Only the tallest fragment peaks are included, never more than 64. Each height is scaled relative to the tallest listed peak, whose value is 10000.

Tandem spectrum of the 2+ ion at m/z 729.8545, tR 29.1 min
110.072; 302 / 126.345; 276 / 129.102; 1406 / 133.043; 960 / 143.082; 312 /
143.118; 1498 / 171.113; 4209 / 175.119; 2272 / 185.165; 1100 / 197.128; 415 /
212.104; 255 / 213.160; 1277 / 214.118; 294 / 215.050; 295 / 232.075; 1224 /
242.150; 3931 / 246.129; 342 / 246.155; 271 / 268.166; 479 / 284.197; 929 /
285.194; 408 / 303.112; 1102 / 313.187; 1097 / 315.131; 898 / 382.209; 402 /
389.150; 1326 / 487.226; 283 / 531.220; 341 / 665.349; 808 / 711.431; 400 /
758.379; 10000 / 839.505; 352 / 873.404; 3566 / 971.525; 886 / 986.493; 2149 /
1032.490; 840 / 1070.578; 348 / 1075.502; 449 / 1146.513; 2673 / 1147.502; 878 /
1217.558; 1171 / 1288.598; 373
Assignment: VAAAC[+57.0215]LDPTQQER
Match probability: 99%
PTMs: carbamidomethylation on C5
Elemental formula: C59H99N19O22S
Calculated mass: 1457.6933 Da
Cleavages seen: 7 of 12
Source protein: histidine kinase (MXAN_6953, Q1CX05)
Species: Myxococcus xanthus
Measured neutral mass: 1457.694 Da
Residues whose order the peaks leave open: V1-A2, P8-E12
Ions assigned: 175.119: y1, 758.379: y6, 873.404: y7, 986.493: y8, 1146.513: y9, 1217.558: y10, 1288.598: y11, 171.113: b2, 242.150: b3, 313.187: b4, 143.118: a2, 285.194: a4, 143.082: internal AA, 214.118: internal AAA, 232.075: internal AC[+57.0215], 303.112: internal AAC[+57.0215], 389.150: internal C[+57.0215]LD, 133.043: imm. C(cam)

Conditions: Sample: Myxococcus xanthus DK 1622. Recorded for this sample: strain: DK1622 derivative. Protein cleavage by trypsin. Tandem mass spectra were obtained on Q Exactive.